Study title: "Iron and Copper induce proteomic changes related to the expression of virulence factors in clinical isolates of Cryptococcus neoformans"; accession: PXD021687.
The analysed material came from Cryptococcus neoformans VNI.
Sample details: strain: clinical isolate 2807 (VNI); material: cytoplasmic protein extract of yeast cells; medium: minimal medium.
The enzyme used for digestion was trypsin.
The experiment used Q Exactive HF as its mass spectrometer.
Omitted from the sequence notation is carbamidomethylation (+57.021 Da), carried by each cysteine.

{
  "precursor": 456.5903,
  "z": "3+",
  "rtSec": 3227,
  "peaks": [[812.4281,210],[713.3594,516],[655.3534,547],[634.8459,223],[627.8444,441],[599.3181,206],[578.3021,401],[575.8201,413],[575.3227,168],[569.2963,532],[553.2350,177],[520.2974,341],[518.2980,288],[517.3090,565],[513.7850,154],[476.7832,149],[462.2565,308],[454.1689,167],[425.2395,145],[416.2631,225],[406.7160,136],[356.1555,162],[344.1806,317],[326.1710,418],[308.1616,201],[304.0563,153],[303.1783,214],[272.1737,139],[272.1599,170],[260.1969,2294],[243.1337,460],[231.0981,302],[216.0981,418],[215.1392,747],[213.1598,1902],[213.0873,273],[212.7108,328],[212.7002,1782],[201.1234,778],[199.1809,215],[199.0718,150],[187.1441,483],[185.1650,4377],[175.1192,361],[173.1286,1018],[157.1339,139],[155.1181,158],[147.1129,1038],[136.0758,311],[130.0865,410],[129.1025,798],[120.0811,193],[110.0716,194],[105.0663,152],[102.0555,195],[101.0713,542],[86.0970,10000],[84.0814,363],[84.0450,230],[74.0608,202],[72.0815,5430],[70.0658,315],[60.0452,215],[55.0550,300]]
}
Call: VLETIVNHSDLK (confidence 0.99)
PTMs: none; Precursor mass error: +2.5 ppm; Share of listed intensity explained: 75%; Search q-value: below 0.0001; Protein's organism: Cryptococcus neoformans; Order not fixed by the main ion series: T4-I5, S9-D10
Peak identities: 60.0452: immonium S | 72.0815: immonium V | 74.0608: y1++ | 84.0450: immonium E-H2O | 84.0814: immonium K-NH3 | 86.0970: immonium L/I | 102.0555: immonium E | 110.0716: immonium H | 129.1025: y1-H2O | 130.0865: y1-NH3 | 147.1129: y1 | 185.1650: a2 | 187.1441: TI-CO internal | 213.0873: ET-H2O internal | 213.1598: b2 | 215.1392: TI internal | 231.0981: ET internal | 243.1337: LE internal | 260.1969: y2 | 326.1710: LET-H2O internal | 344.1806: LET internal | 406.7160: y7++ | 425.2395: b4-H2O | 454.1689: NHSD internal | 462.2565: y4 | 513.7850: y9++ | 569.2963: y10-H2O++ | 578.3021: y10++ | 599.3181: y5 | 634.8459: y11++ | 713.3594: y6 | 812.4281: y7